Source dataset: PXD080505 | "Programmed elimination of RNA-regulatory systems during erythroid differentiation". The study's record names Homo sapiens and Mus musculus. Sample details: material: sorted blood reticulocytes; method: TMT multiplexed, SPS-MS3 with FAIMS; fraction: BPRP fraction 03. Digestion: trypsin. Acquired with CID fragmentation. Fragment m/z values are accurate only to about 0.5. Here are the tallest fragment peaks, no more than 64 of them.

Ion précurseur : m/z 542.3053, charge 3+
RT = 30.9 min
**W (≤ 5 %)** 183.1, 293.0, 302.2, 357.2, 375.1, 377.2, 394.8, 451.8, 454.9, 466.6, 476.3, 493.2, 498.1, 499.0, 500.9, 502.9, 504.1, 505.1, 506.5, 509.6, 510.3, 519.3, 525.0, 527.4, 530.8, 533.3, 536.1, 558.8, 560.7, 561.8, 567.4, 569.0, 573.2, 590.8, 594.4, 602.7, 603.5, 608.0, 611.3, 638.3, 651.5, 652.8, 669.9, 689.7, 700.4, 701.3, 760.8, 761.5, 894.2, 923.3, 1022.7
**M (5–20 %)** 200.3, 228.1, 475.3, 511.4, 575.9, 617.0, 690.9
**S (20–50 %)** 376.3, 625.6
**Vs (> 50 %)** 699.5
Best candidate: NIFLHGPDQQVK[+229.1629] - 0.99
Chemical formula: C71[13C]4H118N19[15N]O20
Monoisotopic mass: 1623.8936 Da
Precursor error: +0.3 ppm
Matched intensity: 68%
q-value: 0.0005
Measured neutral mass: 1623.894 Da
Marked peaks: a2 at 200.3, b2 at 228.1, b3 at 375.1, y1 at 376.3, y1 M+1 at 377.2, y2 at 475.3, y2 M+1 at 476.3, y7 2+ at 500.9, b10 2+ at 575.9, y3 at 603.5, b11 2+ at 625.6, y10 2+ at 699.5, b7-H2O at 761.5, b9 at 1022.7